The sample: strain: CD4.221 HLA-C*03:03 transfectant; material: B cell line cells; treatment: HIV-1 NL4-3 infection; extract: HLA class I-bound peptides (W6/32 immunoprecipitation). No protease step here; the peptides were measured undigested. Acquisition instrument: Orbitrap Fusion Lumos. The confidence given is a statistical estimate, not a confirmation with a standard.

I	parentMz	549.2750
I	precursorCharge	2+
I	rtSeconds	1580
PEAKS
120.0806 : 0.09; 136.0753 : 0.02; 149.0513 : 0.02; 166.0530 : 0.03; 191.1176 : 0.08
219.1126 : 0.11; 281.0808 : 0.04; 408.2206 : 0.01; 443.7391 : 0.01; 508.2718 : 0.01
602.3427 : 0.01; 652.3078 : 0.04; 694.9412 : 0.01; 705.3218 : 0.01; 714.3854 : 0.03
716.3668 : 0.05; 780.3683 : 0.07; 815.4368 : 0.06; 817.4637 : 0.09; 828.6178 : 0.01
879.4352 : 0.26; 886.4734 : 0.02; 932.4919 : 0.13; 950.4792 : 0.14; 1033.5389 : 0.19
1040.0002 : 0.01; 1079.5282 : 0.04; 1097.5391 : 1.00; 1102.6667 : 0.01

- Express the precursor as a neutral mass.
  1096.535 Da, found by subtracting 1.00728 from the m/z and multiplying the difference by 2.

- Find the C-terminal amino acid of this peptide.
  It is methionine (M).

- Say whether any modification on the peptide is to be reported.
  Yes, it has oxidation on M9.

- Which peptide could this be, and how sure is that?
  FAVQRSKDM[Oxidation] [firm]

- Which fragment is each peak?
  120.0806,imm F
166.0530,y1
191.1176,a2
219.1126,b2
281.0808,y2
602.3427,b5
652.3078,y5
716.3668,y6-CH4SO
780.3683,y6
815.4368,y7-CH4SO
817.4637,b7
879.4352,y7
886.4734,y8-CH4SO
932.4919,b8
950.4792,y8
1097.5391,precursor